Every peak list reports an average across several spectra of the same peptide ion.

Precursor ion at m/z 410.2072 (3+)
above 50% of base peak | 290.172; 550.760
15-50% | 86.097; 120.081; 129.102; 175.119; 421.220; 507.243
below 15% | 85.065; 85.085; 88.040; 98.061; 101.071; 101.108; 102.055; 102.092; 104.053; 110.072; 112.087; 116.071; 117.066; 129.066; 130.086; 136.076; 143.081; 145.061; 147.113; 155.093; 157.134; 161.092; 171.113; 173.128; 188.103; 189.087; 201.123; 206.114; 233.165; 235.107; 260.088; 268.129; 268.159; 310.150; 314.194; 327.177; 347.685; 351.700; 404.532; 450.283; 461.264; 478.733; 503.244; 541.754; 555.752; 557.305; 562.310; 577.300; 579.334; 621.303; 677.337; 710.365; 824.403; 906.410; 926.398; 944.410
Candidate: KSGDFDTFRR
Certainty: firm, 99%
Calculated monoisotopic mass: 1227.5996 Da; Explained intensity: 55%; Protein: Transcription termination/antitermination protein NusA (nusA, P0AFF6); Location: 52-61; Organism: Escherichia coli; Order not fixed by the main ion series: T7-R9
Ion assignments: 175.12 (y1), 579.33 (y4), 290.17 (y4^2), 347.69 (y5^2), 421.22 (y6^2), 478.73 (y7^2), 507.24 (y8^2), 550.76 (y9^2), 268.13 (b5^2), 314.19 (y2-NH3), 461.26 (y3-NH3), 562.31 (y4-NH3), 677.34 (y5-NH3), 824.40 (y6-NH3), 541.75 (y9-H2O^2), 101.11 (a1), 404.53 (parent-NH3^3), 117.07 (SG-CO internal), 145.06 (SG internal), 260.09 (SGD internal), 88.04 (Imm-D), 112.09 (Imm-R-NH3), 120.08 (Imm-F)

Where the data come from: Taxonomy: Escherichia coli. These are HCD spectra.